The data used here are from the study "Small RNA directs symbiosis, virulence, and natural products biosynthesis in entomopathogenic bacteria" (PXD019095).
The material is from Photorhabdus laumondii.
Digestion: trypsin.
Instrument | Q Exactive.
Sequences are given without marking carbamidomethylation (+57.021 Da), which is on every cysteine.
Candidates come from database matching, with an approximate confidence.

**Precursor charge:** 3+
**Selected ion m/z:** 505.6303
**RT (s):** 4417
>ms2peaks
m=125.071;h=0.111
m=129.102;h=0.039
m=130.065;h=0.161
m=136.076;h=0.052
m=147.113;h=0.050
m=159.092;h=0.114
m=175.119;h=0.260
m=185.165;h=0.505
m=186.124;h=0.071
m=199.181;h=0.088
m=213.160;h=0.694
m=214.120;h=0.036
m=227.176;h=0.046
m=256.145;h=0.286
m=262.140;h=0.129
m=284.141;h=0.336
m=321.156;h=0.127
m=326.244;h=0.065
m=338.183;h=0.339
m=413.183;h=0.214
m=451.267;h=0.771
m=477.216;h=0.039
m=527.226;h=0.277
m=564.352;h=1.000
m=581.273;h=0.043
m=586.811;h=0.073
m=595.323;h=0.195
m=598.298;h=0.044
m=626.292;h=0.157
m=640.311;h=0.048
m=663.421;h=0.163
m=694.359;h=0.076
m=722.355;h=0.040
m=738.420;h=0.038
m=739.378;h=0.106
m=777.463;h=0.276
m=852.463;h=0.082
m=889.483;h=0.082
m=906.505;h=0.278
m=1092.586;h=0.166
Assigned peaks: 175.119 y1 +R; 338.183 y2 +Y; 451.267 y3 +I; 564.352 y4 +L; 663.421 y5 +V; 777.463 y6 +N; 906.505 y7 +E; 1092.586 y8 +W; 595.323 y9^2+ +P; 213.160 b2 +VL; 326.244 b3 +I; 738.420 b6 +PWE; 852.463 b7 +N; 321.156 y2-NH3; 889.483 y7-NH3; 586.811 y9-NH3^2+; 185.165 a2; 186.124 int. NV-CO; 199.181 int. LI-CO; 214.120 int. NV; 227.176 int. LI; 256.145 int. PW-CO; 284.141 int. PW; 413.183 int. PWE; 527.226 int. PWEN; 626.292 int. PWENV; 739.378 int. PWENVL; 136.076 imm Y; 159.092 imm W
Candidate peptides:
* VLIPWENVLIYR: very strong, 99%
Backbone bonds with an ion: 10 of 11 | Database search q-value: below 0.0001 | Protein's organism: Photorhabdus laumondii